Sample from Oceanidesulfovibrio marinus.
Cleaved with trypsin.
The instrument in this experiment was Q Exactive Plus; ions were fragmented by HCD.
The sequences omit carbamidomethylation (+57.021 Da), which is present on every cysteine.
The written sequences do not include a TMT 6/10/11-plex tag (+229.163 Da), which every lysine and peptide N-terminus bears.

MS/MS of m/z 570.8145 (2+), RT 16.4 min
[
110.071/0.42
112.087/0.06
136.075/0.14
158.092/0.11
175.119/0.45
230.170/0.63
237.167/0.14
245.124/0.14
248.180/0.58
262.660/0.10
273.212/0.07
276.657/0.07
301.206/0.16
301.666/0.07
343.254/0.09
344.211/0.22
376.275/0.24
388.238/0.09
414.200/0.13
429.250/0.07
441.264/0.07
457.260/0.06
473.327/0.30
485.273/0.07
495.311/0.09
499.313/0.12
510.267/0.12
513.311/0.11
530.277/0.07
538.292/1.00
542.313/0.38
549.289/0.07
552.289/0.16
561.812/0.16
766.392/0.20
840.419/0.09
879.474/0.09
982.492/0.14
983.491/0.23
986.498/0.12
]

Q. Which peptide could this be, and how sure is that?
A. ASASYGLSR
Confidence in the match: 0.99

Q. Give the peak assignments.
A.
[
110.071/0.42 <?>
112.087/0.06 <imm(R-NH3)>
136.075/0.14 <imm(Y)>
158.092/0.11 <y1-NH3>
175.119/0.45 <y1>
230.170/0.63 <whole tag>
237.167/0.14 <?>
245.124/0.14 <y2-NH3>
248.180/0.58 <?>
262.660/0.10 <?>
273.212/0.07 <a1>
276.657/0.07 <?>
301.206/0.16 <b1>
301.666/0.07 <?>
343.254/0.09 <?>
344.211/0.22 <?>
376.275/0.24 <?>
388.238/0.09 <b2>
414.200/0.13 <?>
429.250/0.07 <?>
441.264/0.07 <b3-H2O>
457.260/0.06 <?>
473.327/0.30 <?>
485.273/0.07 <?>
495.311/0.09 <?>
499.313/0.12 <?>
510.267/0.12 <?>
513.311/0.11 <?>
530.277/0.07 <?>
538.292/1.00 <?>
542.313/0.38 <?>
549.289/0.07 <?>
552.289/0.16 <?>
561.812/0.16 <precursor-H2O^2+>
766.392/0.20 <b6>
840.419/0.09 <y8>
879.474/0.09 <b7>
982.492/0.14 <?>
983.491/0.23 <?>
986.498/0.12 <?>
]

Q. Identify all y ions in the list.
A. y1 and y8.

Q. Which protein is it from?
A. GAF domain-containing protein (DQK91_11215, A0A6P1ZK94), residues 58 to 66.

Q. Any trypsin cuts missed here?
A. None present.